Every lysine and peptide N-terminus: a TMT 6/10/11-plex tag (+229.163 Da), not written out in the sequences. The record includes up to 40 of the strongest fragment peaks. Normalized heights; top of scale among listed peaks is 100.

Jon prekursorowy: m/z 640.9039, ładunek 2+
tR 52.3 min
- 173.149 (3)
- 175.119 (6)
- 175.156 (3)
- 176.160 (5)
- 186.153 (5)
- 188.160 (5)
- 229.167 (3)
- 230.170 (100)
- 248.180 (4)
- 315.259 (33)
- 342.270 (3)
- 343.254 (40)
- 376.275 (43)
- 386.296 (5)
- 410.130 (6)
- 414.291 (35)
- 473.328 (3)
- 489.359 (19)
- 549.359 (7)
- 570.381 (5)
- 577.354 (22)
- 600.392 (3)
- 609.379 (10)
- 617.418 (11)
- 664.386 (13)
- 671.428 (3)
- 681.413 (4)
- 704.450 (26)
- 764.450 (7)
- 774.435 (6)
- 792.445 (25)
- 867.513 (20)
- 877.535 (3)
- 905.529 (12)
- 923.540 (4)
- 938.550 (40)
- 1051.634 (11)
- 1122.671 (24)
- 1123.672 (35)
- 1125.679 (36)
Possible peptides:
1) IAYSQIK	secure
Elemental formula: C54[13C]8H103N11[15N]2O15; Calculated monoisotopic mass: 1279.7906 Da; Precursor mass error: +2.1 ppm; Explained intensity: 72%; Backbone bonds with an ion: 6 of 6; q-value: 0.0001; Order not shown by the fragments: none
What each peak is:
- 173.149 (3) = unknown
- 175.119 (6) = unknown
- 175.156 (3) = unknown
- 176.160 (5) = unknown
- 186.153 (5) = unknown
- 188.160 (5) = unknown
- 229.167 (3) = unknown
- 230.170 (100) = whole tag
- 248.180 (4) = unknown
- 315.259 (33) = a1
- 342.270 (3) = unknown
- 343.254 (40) = b1
- 376.275 (43) = y1
- 386.296 (5) = a2
- 410.130 (6) = unknown
- 414.291 (35) = b2
- 473.328 (3) = unknown
- 489.359 (19) = y2
- 549.359 (7) = a3
- 570.381 (5) = unknown
- 577.354 (22) = b3
- 600.392 (3) = y3-NH3
- 609.379 (10) = unknown
- 617.418 (11) = y3
- 664.386 (13) = b4
- 671.428 (3) = unknown
- 681.413 (4) = unknown
- 704.450 (26) = y4
- 764.450 (7) = a5
- 774.435 (6) = b5-H2O
- 792.445 (25) = b5
- 867.513 (20) = y5
- 877.535 (3) = a6
- 905.529 (12) = b6
- 923.540 (4) = unknown
- 938.550 (40) = y6
- 1051.634 (11) = unknown
- 1122.671 (24) = unknown
- 1123.672 (35) = unknown
- 1125.679 (36) = unknown

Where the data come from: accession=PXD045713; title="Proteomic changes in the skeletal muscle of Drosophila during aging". This one is from Drosophila melanogaster. The sample: run type: fraction series; strain: w1118; material: thorax (skeletal muscle), male; mixed conditions: age 1 week and 8 weeks; fraction: 6. The proteins were cleaved with trypsin. Instrument = Orbitrap Fusion; fragmentation = HCD.